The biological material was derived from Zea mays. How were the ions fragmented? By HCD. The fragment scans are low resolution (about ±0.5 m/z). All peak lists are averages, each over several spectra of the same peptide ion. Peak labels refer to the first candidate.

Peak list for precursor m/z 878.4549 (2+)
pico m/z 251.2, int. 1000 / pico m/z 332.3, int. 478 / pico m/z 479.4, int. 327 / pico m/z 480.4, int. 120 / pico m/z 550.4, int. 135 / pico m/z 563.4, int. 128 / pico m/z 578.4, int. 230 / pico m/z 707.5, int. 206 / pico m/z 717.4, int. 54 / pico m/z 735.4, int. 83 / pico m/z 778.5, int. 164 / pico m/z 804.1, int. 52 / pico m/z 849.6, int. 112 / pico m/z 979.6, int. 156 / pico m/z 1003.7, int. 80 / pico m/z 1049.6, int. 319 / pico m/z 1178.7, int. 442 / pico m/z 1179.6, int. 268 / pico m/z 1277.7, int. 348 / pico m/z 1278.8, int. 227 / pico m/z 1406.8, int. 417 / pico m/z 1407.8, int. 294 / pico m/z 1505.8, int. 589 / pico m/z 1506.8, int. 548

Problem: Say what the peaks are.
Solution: b2 251.2 | b3-H2O 332.3 | b4 479.4 | b4 isotope 480.4 | a5 550.4 | y5 563.4 | b5 578.4 | b6 707.5 | y7-H2O 717.4 | y7 735.4 | b7 778.5 | b8 849.6 | b10-H2O 1003.7 | y11 1049.6 | y12 1178.7 | y12 isotope 1179.6 | y13 1277.7 | y13 isotope 1278.8 | y14 1406.8 | y14 isotope 1407.8 | y15 1505.8 | y15 isotope 1506.8

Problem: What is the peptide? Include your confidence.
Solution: HLVEVEAATATAGPAYR (very strong, 99%)